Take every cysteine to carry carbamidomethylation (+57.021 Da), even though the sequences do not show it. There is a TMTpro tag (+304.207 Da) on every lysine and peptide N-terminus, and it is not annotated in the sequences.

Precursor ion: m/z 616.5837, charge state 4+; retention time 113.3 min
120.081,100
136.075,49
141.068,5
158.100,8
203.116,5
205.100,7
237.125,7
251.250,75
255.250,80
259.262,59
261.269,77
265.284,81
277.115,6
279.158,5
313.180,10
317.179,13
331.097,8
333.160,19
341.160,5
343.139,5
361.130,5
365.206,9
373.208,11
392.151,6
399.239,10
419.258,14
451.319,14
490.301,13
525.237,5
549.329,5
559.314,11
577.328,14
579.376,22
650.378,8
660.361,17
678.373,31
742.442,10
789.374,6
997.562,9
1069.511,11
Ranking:
#1 NASTFEDVAQVPSAYQK | near certain
Modifications: only the fixed ones
Chemical formula: C97[13C]14H173N23[15N]4O35
Bonds covered: 8 of 16
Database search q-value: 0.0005
Taxon: Cricetulus griseus
Neutral mass: 2462.306 Da
Order not fixed by the main ion series: A2-S3, F5-D7, V8-V11, P12-A14
Interpreted peaks:
m/z 120.081: immonium F
m/z 136.075: immonium Y
m/z 419.258: b1
m/z 451.319: y1
m/z 549.329: a3
m/z 559.314: b3-H2O
m/z 577.328: b3
m/z 579.376: y2
m/z 650.378: a4
m/z 660.361: b4-H2O
m/z 678.373: b4
m/z 742.442: y3
m/z 997.562: y6
m/z 1069.511: b7

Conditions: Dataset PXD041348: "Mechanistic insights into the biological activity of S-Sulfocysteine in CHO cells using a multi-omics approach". Organism: Cricetulus griseus. Recorded for this sample: run type: fraction series; strain: CHO-K1 GS; material: cells; extract: tryptic peptides, high pH reversed-phase fraction; fraction: fraction 2. The digesting enzyme was trypsin. The data come from timsTOF Pro.